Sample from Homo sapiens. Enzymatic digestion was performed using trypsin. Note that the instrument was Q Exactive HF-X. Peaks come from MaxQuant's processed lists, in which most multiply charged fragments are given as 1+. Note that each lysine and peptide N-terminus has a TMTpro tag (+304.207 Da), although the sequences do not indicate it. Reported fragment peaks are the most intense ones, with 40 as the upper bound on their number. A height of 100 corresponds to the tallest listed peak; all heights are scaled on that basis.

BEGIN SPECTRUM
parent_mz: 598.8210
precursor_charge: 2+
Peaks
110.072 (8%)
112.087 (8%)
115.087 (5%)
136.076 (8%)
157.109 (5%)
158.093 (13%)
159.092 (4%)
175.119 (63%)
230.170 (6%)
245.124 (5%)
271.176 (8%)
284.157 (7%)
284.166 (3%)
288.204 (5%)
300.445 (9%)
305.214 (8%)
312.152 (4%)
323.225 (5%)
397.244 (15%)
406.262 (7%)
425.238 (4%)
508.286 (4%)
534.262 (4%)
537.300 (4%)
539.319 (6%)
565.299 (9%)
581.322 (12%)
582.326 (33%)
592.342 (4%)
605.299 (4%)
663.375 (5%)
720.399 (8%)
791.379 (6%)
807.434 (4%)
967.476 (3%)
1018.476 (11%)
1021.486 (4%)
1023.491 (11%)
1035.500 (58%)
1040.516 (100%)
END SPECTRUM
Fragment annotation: 112.087 = immonium R-NH3, 157.109 = y1-H2O, 158.093 = y1-NH3, 159.092 = immonium W, 175.119 = y1, 245.124 = y2-NH3, 305.214 = whole tag, 406.262 = b1, 534.262 = y5, 592.342 = b2, 605.299 = y6, 663.375 = b3, 720.399 = b4, 791.379 = y7, 807.434 = b5
Sequence: TWAGSQSR
Assignment confidence: near certain, 99%
Lower-ranked matches: nothing close
Modifications: only the fixed ones
Theoretical neutral mass: 1195.6270 Da
Intensity explained: 30%
Bond coverage: 6 of 7
Measured neutral mass: 1195.627 Da
Order taken from the database: Q6-S7